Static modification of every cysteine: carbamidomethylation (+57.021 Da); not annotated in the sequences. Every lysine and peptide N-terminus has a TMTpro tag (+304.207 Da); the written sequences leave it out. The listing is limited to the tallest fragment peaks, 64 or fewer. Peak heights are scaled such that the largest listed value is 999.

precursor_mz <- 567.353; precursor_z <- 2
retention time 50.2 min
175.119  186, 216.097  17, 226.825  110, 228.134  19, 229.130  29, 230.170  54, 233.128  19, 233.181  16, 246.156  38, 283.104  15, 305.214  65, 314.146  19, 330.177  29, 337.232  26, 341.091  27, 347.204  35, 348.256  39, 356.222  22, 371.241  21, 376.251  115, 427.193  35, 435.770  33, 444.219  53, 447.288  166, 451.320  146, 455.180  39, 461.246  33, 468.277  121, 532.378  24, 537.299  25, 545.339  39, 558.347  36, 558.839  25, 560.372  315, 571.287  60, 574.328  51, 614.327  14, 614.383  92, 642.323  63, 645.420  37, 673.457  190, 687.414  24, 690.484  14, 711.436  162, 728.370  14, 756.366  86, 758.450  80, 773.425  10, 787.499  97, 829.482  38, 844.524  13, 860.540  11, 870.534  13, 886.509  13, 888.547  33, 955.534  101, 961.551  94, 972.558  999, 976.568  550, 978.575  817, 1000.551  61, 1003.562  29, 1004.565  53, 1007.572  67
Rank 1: AAILNTAR - near certain, 99%
Molecular formula: C43[13C]7H89N13[15N]2O14
Theoretical neutral mass: 1132.6889 Da
Bonds covered: 7 of 7
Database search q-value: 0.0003
Order not shown by the fragments: none
Fragment assignments:
- y1, 175.119
- y2, 246.156
- y3, 347.204
- y4, 461.246
- y5, 574.328
- y6, 687.414
- y7, 758.450
- b1, 376.251
- b2, 447.288
- b3, 560.372
- b4, 673.457
- b5, 787.499
- b6, 888.547
- y2-NH3, 229.130
- y3-NH3, 330.177
- y4-NH3, 444.219
- b6-H2O, 870.534
- a1, 348.256
- a3, 532.378
- precursor-H2O++, 558.347
- precursor-NH3++, 558.839
- whole tag, 305.214

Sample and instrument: Protease used: trypsin. Tandem mass spectra were obtained on Orbitrap Fusion Lumos.